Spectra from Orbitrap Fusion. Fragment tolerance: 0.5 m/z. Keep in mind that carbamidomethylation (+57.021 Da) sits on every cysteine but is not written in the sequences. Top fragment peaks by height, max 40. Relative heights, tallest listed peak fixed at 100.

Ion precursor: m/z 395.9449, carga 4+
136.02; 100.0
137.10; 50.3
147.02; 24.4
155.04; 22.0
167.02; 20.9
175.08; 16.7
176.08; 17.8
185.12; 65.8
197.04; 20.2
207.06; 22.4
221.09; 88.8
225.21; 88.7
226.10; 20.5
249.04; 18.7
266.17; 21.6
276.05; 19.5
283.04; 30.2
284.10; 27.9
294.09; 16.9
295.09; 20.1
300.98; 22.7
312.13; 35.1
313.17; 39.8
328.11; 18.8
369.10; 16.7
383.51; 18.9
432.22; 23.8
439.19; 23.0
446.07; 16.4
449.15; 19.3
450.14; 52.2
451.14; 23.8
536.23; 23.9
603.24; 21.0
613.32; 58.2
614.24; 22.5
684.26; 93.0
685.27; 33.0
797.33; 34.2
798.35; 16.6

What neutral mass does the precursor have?
With 1.00728 as the proton mass, (m/z − 1.00728) × 4 = 1579.750 Da.

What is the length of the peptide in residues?
A total of 13 residues.

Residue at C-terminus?
Arginine, i.e. R.

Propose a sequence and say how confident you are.
TFSHSSHLAYHQR[Label:13C(6)15N(4)]
Probability correct: 0.99

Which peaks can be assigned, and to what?
y1+ = 185.12 | y2+ = 313.17 | y3+ = 450.14 | y4+ = 613.32 | y5+ = 684.26 | y6+ = 797.33 | y7+++ = 312.13 | b2+ = 249.04 | b8++ = 449.15 | y1-H2O+ = 167.02 | y2-H2O+ = 295.09 | y3-H2O+ = 432.22 | a2+ = 221.09 | immonium Y = 136.02 | y4+ 13C = 614.24 | y5+ 13C = 685.27 | y6+ 13C = 798.35

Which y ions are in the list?
y1, y2, y3, y4, y5, y6 and y7.

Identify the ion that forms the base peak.
Assignment for m/z 136.02: immonium Y, i.e. the immonium ion of tyrosine.

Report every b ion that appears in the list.
b2 and b8.